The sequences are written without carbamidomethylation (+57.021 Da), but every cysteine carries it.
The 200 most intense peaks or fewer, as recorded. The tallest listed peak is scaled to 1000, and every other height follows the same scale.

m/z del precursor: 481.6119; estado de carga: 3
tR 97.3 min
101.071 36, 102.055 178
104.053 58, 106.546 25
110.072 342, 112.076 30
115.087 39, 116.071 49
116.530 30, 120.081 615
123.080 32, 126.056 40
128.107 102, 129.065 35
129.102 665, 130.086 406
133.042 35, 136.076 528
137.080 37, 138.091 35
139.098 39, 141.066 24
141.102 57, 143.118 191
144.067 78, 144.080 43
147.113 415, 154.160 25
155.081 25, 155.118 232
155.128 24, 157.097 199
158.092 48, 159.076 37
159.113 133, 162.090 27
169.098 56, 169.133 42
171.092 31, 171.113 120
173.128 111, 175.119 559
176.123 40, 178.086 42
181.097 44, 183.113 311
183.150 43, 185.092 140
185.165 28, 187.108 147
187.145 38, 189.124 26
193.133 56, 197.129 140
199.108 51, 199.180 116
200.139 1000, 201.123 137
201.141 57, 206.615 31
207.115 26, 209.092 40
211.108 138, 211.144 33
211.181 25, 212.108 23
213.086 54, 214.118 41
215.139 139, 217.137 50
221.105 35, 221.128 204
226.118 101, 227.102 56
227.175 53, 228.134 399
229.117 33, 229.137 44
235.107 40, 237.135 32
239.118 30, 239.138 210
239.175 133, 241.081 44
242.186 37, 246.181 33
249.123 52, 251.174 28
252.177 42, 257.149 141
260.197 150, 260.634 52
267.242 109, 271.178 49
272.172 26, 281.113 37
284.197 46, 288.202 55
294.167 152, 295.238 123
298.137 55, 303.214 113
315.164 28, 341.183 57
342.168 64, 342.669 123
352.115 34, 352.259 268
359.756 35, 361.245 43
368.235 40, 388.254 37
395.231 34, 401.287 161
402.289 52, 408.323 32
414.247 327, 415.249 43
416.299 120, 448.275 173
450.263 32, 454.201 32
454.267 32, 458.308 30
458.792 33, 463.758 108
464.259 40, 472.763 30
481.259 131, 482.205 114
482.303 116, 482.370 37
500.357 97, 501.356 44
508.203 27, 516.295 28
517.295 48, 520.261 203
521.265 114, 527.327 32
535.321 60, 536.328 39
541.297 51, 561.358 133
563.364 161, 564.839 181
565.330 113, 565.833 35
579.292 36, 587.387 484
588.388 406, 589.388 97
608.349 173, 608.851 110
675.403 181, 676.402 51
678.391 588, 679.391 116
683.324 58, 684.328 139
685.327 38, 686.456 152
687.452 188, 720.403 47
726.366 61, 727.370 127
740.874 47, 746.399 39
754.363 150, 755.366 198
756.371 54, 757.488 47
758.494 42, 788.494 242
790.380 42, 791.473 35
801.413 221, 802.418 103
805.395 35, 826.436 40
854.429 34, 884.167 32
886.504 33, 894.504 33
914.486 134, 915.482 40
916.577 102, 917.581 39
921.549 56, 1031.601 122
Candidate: NLSPDKINLSTLK (99%)
Molecular formula: C63H111N17O21
Error: -0.1 ppm
Backbone bonds with an ion: 11 of 12
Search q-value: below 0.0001
Neutral mass: 1441.814 Da
Residues the ladder does not order: N1-L2
Peak assignments:
ion	m/z
y1-H2O	129.102
y1-NH3	130.086
y1	147.113
a2	200.139
a2 iso1	201.141
b2-NH3	211.108
b2	228.134
b2 iso1	229.137
y2-H2O	242.186
y2	260.197
b3-NH3	298.137
b3	315.164
internal PDK	341.183
y3	361.245
y4	448.275
internal PDKI	454.267
y8++	458.792
y5	561.358
y10++	564.839
y11++	608.349
y11++ iso1	608.851
y6	675.403
y6 iso1	676.402
y7	788.494
y8	916.577
y8 iso1	917.581
y9	1031.601

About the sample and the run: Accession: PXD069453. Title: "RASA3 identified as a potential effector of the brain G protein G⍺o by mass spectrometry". Sampled organism(s): Mus musculus. Recorded for this sample: material: whole brain lysate immunoprecipitate; treatment: anti-Gαo IP, GDP; dose: 100 µM nucleotide; extract: gel plug in-gel tryptic digest. For digestion, trypsin was used. Instrument = Q Exactive Plus; fragmentation = HCD.